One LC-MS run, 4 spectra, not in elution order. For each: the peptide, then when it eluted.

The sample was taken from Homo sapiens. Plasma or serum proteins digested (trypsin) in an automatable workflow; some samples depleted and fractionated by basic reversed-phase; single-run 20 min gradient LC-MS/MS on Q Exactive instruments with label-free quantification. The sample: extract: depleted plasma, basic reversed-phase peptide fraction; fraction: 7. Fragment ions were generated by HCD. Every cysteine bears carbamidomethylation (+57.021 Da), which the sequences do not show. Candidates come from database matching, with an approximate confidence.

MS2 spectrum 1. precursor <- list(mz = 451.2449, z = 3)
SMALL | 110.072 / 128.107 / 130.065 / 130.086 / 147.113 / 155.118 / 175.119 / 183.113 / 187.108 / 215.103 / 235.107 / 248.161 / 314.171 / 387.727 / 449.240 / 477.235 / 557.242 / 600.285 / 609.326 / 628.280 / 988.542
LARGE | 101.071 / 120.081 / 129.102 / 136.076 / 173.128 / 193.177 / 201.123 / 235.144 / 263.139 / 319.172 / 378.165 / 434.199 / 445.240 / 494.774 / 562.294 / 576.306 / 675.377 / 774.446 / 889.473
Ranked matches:
  TVYVDVLKDSGR (99%)
Marked peaks: 175.119 y1; 319.172 y3; 434.199 y4; 562.294 y5; 675.377 y6; 774.446 y7; 387.727 y7++; 889.473 y8; 445.240 y8++; 988.542 y9; 494.774 y9++; 576.306 y10++; 201.123 b2; 183.113 b2-H2O; 173.128 a2; 187.108 internal VD-CO; 215.103 internal VD; 235.144 internal VY-CO; 263.139 internal VY; 314.171 internal VDV; 378.165 internal YVD; 477.235 internal VYVD; 136.076 imm. Y
Elution time: 67.1 minutes

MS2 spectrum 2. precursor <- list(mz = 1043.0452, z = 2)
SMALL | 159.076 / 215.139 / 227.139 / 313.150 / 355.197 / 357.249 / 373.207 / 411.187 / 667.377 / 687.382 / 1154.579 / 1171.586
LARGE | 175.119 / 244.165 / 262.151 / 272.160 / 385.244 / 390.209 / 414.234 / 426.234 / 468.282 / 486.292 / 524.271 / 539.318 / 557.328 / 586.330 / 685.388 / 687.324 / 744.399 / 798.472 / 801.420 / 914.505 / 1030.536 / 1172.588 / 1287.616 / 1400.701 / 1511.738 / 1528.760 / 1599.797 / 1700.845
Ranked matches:
  SAILTAQLDEELGGTPVQSR (99%)
Marked peaks: 175.119 y1; 262.151 y2; 390.209 y3; 586.330 y5; 687.382 y6; 744.399 y7; 801.420 y8; 914.505 y9; 1172.588 y11; 1287.616 y12; 1400.701 y13; 1528.760 y14; 1599.797 y15; 1700.845 y16; 159.076 b2; 272.160 b3; 385.244 b4; 486.292 b5; 557.328 b6; 685.388 b7; 798.472 b8; 1171.586 b11; 1511.738 y14-NH3; 468.282 b5-H2O; 539.318 b6-H2O; 667.377 b7-H2O; 244.165 a3; 357.249 a4; 215.139 internal LT; 313.150 internal GGTP; 355.197 internal GTPV; 414.234 internal LTAQ; 426.234 internal TPVQ
Elution time: 91.5 minutes

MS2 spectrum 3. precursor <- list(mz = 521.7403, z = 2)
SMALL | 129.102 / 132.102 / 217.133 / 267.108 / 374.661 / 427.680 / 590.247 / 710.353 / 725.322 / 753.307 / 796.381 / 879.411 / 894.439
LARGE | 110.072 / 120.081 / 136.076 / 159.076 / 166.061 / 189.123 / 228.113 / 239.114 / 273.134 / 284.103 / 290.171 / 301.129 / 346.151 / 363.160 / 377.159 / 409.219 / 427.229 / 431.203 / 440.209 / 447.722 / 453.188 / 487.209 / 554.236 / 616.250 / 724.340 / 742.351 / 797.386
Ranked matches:
  YHWEHTGL (99%)
Marked peaks: 132.102 y1; 189.123 y2; 290.171 y3; 427.229 y4; 742.351 y6; 879.411 y7; 440.209 y7++; 301.129 b2; 487.209 b3; 616.250 b4; 753.307 b5; 377.159 b5++; 427.680 b6++; 409.219 y4-H2O; 724.340 y6-H2O; 431.203 y7-H2O++; 273.134 a2; 159.076 internal TG; 239.114 internal HT; 267.108 internal EH; 453.188 internal HWE; 554.236 internal WEHT; 590.247 internal HWEH; 110.072 imm. H; 136.076 imm. Y
Elution time: 52.9 minutes

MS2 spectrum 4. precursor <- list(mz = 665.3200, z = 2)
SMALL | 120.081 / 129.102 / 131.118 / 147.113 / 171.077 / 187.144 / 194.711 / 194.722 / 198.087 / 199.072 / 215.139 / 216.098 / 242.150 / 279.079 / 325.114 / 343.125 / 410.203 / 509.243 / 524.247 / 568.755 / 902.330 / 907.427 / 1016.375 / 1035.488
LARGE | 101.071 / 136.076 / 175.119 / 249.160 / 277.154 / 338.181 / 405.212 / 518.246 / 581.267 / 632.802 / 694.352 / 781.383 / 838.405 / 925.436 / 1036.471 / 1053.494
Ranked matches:
  YLQSGSLGGEYR (90%)
Marked peaks: 175.119 y1; 338.181 y2; 524.247 y4; 581.267 y5; 694.352 y6; 781.383 y7; 838.405 y8; 925.436 y9; 1053.494 y10; 277.154 b2; 405.212 b3; 907.427 y9-H2O; 1035.488 y10-H2O; 1036.471 y10-NH3; 518.246 y10-H2O++; 249.160 a2; 198.087 internal QS-H2O; 216.098 internal QS; 242.150 internal LQ; 101.071 imm. Q; 136.076 imm. Y
Elution time: 54.8 minutes